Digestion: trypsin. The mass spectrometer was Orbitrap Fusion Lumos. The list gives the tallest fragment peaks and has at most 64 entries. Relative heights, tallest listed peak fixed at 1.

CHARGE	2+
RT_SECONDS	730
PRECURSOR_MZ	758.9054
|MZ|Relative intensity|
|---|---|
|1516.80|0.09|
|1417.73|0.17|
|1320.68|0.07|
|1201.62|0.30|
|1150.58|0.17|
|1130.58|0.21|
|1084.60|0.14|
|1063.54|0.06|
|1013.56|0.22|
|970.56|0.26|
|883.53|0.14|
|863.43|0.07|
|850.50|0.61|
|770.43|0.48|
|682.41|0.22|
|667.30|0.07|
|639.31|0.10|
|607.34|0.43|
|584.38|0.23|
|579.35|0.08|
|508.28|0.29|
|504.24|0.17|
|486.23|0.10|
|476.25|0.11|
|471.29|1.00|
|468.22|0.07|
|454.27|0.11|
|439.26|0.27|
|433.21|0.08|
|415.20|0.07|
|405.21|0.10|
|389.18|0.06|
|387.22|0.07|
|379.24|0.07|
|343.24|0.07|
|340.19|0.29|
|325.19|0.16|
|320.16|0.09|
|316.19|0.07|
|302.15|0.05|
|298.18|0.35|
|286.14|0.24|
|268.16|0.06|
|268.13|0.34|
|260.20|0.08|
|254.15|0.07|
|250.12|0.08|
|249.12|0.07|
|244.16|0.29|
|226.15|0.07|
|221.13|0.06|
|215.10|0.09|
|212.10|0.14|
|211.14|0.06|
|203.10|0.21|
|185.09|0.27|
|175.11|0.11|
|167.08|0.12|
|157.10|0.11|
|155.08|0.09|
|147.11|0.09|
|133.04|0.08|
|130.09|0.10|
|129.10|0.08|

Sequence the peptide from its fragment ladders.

Converting the precursor at m/z 758.9054 (2+) to neutral mass gives 1515.796 Da.

For the y series, read from the C-terminus and start from water plus a proton (19.018):
y1 147.11: +128.09 = K
y2 260.20: +113.09 = L/I
y4 471.29: +211.09 = a gap (could be N + P, in either order)
y5 584.38: +113.09 = L/I
y7 770.43: +186.05 = a gap (could be A + D, or E + G, in either order)
y8 883.53: +113.10 = L/I
y9 970.56: +87.03 = S
y10 1130.58: +160.02 = C(+57.02)
y11 1201.62: +71.04 = A
From the last y ion to the whole peptide (MH+): 315.18 = a stretch that the mass alone does not identify

b ladder (N-terminus first), start = proton (1.007):
b2 203.10: +202.09 = a gap (could be A + M, or T + T, in either order)
b3 316.19: +113.09 = L/I
b4 387.22: +71.03 = A

Partial sequence: (202.09 Da)LAC(cam)SL(186.05 Da)L(211.09 Da)LK. I and L are not distinguished.

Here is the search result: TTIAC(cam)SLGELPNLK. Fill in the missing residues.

202.09: TT, 202.095 by calculation
186.05: GE, 186.064 by calculation
211.09: PN, 211.096 by calculation
The peptide's calculated mass is 1515.797 Da.

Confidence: high, 99%
Peak assignments: 471.29 (y4); 770.43 (y7); 298.18 (b3-H2O); 1201.62 (y11); 340.19 (int ELP); 185.09 (b2-H2O); 970.56 (y9); 584.38 (y5); 1130.58 (y10); 203.10 (b2); 325.19 (int LPN); 883.53 (y8); 454.27 (y4-NH3); 175.11 (a2); 130.09 (y1-NH3); 147.11 (y1); 1516.80 (parent); 129.10 (y1-H2O); 260.20 (y2); 133.04 (imm(C(cam))); 316.19 (b3); 387.22 (b4)
Looks chimeric with: PSTFAYPAPLEVPK (2+), giving 244.16 (y2); 286.14 (b3); 343.24 (y3); 433.21 (b4); 504.24 (b5); 667.30 (b6); 682.41 (y6); 850.50 (y8); 1013.56 (y9); 1084.60 (y10)